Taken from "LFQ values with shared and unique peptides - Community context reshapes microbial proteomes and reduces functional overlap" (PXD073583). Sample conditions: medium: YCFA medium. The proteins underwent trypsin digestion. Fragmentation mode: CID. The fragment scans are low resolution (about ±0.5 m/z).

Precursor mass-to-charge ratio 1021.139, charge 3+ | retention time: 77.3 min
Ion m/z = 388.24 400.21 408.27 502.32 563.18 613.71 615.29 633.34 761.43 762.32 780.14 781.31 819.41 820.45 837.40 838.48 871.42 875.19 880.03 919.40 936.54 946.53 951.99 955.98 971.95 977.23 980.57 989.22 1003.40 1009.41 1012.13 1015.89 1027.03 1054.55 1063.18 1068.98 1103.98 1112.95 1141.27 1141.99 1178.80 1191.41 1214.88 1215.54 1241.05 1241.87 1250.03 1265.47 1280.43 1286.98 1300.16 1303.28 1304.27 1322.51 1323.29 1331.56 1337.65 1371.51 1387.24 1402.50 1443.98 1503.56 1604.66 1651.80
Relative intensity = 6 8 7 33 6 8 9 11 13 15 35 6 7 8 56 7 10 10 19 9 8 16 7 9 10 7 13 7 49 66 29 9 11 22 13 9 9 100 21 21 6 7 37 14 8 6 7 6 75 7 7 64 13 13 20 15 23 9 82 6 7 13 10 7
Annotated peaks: 1112.95 [b(20)++], 1387.24 [b(25)++], 1280.43 [b(23)++], 1303.28 [b(11)+], 837.40 [y(7)+], 1214.88 [b(22)++], 780.14 [y(6)+ or y(14)++], 502.32 [y(4)+], 1337.65 [b(24)++], 1054.55 [b(19)-H2O++], 1141.27 [b(21)++], 880.03 [y(16)++], 946.53 [b(17)++], 1331.56 [y(23)++], 762.32 [y(6)-H2O+], 1503.56 [b(13)+], 1322.51 [y(23)-H2O++], 1304.27 [b(11)+ iso1], 633.34 [y(5)+], 1604.66 [b(14)+], 615.29 [y(5)-H2O+], 1103.98 [b(20)-H2O++], 919.40 [y(8)-NH3+], 1241.05 [y(22)-H2O++], 936.54 [y(17)++ or y(8)+], 400.21 [b(4)+], 819.41 [y(7)-H2O+], 838.48 [y(7)+ iso1], 1250.03 [y(22)++], 1443.98 [b(26)++], 563.18 [b(5)+], 388.24 [y(3)+]
Matches:
1. NDGLYDDYAYISLTDATSFVGFMNVNR: 99%
Mods: none
Formula: C136H197N33O46S
Monoisotopic mass: 3060.3811 Da
Cleavages seen: 13 of 26
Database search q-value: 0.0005
Neutral mass: 3060.395 Da
Order not fixed by the main ion series: N1-L4, D6-I11, S12-L13, D15-T17, S18-V20